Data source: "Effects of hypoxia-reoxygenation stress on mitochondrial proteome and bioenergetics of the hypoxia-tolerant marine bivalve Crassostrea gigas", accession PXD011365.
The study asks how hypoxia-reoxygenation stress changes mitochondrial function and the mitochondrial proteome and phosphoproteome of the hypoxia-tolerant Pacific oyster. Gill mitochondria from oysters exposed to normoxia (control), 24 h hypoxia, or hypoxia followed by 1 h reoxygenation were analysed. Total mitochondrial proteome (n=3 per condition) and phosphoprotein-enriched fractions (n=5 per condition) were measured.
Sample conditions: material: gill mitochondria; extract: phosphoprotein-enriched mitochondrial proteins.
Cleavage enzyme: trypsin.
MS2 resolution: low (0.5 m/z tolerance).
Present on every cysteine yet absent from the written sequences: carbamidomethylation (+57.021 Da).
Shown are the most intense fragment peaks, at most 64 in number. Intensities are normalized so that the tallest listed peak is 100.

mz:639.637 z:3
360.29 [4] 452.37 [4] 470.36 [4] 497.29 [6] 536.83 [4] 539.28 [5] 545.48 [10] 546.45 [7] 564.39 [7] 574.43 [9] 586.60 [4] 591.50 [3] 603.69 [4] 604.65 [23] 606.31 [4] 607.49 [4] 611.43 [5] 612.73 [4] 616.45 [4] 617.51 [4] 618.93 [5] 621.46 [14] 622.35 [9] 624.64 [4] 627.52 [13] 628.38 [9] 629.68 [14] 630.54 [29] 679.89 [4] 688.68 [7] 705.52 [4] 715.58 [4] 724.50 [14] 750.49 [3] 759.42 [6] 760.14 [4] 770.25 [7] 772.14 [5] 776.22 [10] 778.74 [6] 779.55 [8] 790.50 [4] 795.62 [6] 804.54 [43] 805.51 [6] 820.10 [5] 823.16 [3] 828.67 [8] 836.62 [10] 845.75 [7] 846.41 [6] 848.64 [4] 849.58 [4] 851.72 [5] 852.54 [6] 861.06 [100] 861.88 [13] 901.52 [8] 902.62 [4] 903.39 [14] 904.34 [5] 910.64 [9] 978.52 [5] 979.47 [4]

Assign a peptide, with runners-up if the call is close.
PVICATQMLGSMMHNAR (99%)

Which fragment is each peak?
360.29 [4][y3] 452.37 [4][unknown] 470.36 [4][b4] 497.29 [6][y4] 536.83 [4][unknown] 539.28 [5][unknown] 545.48 [10][unknown] 546.45 [7][unknown] 564.39 [7][unknown] 574.43 [9][y10²⁺ or y15³⁺] 586.60 [4][unknown] 591.50 [3][unknown] 603.69 [4][unknown] 604.65 [23][unknown] 606.31 [4][unknown] 607.49 [4][unknown] 611.43 [5][unknown] 612.73 [4][unknown] 616.45 [4][unknown] 617.51 [4][unknown] 618.93 [5][unknown] 621.46 [14][unknown] 622.35 [9][unknown] 624.64 [4][unknown] 627.52 [13][unknown] 628.38 [9][unknown] 629.68 [14][unknown] 630.54 [29][unknown] 679.89 [4][unknown] 688.68 [7][unknown] 705.52 [4][unknown] 715.58 [4][unknown] 724.50 [14][y13²⁺] 750.49 [3][unknown] 759.42 [6][y6] 760.14 [4][unknown] 770.25 [7][unknown] 772.14 [5][unknown] 776.22 [10][unknown] 778.74 [6][unknown] 779.55 [8][b14²⁺] 790.50 [4][unknown] 795.62 [6][unknown] 804.54 [43][y14²⁺] 805.51 [6][unknown] 820.10 [5][unknown] 823.16 [3][unknown] 828.67 [8][unknown] 836.62 [10][b15²⁺] 845.75 [7][unknown] 846.41 [6][y7] 848.64 [4][unknown] 849.58 [4][unknown] 851.72 [5][unknown] 852.54 [6][unknown] 861.06 [100][y15²⁺] 861.88 [13][unknown] 901.52 [8][b8] 902.62 [4][b8+i] 903.39 [14][y8] 904.34 [5][y8+i] 910.64 [9][y16²⁺] 978.52 [5][unknown] 979.47 [4][unknown]

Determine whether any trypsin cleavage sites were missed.
Zero.